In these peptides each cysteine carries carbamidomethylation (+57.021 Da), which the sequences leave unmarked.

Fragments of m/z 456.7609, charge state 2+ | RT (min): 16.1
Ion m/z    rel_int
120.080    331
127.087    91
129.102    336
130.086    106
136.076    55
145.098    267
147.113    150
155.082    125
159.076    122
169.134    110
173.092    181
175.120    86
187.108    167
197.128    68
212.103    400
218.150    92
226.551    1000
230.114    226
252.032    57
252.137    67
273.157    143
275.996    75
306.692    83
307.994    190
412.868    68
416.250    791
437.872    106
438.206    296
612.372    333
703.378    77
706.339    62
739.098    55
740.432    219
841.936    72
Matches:
* ATGAPVPTAK | high
Mods: none; Theoretical neutral mass: 911.5076 Da; Precursor mass error: -0.4 ppm; Intensity explained: 55%; Observed mass: 911.507 Da; Termini: one end was not made by the enzyme; Order taken from the database: A1-T2, P5-V6, P7-T8
Labelled peaks: 129.102 -> y1-H2O | 130.086 -> y1-NH3 | 145.098 -> a2 | 147.113 -> y1 | 155.082 -> b2-H2O | 159.076 -> int(TG) | 169.134 -> int(PV-CO) | 173.092 -> b2 | 197.128 -> int(PV) | 212.103 -> b3-H2O | 218.150 -> y2 | 230.114 -> b3 | 306.692 -> y6++ | 416.250 -> y4 | 612.372 -> y6 | 740.432 -> y8

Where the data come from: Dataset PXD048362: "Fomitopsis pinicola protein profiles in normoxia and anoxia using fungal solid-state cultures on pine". Taxonomy: Fomitopsis pinicola. Peptides were produced with trypsin as the protease. Measured on Orbitrap Exploris 480.